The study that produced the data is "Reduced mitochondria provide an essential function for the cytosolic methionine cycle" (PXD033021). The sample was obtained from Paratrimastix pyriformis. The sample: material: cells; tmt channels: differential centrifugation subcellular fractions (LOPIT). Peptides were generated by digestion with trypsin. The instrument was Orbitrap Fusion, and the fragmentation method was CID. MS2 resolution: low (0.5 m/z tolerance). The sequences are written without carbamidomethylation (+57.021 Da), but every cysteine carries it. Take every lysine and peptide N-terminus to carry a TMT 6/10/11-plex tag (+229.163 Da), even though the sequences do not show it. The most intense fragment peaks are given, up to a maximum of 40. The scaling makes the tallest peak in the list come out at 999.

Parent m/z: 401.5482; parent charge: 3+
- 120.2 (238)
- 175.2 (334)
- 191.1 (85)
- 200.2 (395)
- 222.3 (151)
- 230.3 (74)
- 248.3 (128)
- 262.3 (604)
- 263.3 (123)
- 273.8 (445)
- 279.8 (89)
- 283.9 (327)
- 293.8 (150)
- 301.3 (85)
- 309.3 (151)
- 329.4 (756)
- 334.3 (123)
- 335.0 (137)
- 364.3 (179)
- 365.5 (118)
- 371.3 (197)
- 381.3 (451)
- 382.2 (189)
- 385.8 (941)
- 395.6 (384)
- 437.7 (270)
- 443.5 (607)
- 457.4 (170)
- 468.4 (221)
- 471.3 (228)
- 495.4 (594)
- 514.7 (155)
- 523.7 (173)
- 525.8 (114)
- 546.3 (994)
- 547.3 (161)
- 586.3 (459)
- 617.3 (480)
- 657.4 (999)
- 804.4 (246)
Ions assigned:
  175.2 y(1)
  262.3 y(2)
  200.2 y(3) 2+
  546.3 y(4)
  273.8 y(4) 2+
  617.3 y(5)
  309.3 y(5) 2+
  437.7 y(7) 2+
  586.3 b(3)
  657.4 b(4)
  804.4 b(5)
  471.3 b(6) 2+
  514.7 b(7) 2+
  301.3 a(1)
  329.4 b(1) or b(4) 2+
  395.6 prec-H2O 3+
  120.2 imm F
  547.3 y(4) 13C
Peptide call: VPCAFHSR, high, 99%
Mods: only the fixed ones | Elemental formula: C50[13C]4H84N15[15N]O13S | Calculated mass: 1201.6229 Da | Error: -0.1 ppm | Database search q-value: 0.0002 | Protein: 6-deoxyerythronolide-B synthase EryA1 (PAPYR_2110, A0ABQ8UUU9) | Organism: Paratrimastix pyriformis | Neutral mass: 1201.623 Da | Stretches of unproven order: P2-C3